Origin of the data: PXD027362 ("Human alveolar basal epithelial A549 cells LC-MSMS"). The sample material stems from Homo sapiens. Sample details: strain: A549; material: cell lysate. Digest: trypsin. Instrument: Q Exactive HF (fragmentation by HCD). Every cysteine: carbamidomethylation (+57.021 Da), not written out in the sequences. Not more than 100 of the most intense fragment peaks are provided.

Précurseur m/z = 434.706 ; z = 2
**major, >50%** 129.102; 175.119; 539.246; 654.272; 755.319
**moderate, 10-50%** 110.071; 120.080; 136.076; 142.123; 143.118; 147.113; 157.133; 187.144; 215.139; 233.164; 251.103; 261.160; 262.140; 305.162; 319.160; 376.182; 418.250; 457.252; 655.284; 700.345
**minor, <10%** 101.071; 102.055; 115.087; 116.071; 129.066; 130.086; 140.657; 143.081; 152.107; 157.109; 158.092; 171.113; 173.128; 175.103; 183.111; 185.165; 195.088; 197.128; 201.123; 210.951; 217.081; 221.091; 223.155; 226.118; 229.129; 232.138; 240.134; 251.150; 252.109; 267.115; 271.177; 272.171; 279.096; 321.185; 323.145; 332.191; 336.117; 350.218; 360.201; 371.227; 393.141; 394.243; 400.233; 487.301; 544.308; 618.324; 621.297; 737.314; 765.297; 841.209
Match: ITDYGGDK, 0.99
Chemical formula: C37H57N9O15
Theoretical neutral mass: 867.3974 Da
Intensity explained: 46%
Backbone bonds with an ion: 7 of 7
Protein match: U5 small nuclear ribonucleoprotein 200 kDa helicase (SNRNP200, O75643)
Protein's organism: Homo sapiens
Observed mass: 867.397 Da
Residues the ladder does not order: none
Peak annotations: y1 (147.113); y2 (262.140); y3 (319.160); y4 (376.182); y5 (539.246); y6 (654.272); y7 (755.319); b2 (215.139); y1-H2O (129.102); y1-NH3 (130.086); y7-H2O (737.314); b2-H2O (197.128); a2 (187.144); int(DYG) (336.117); int(DYGG) (393.141); imm. Y (136.076)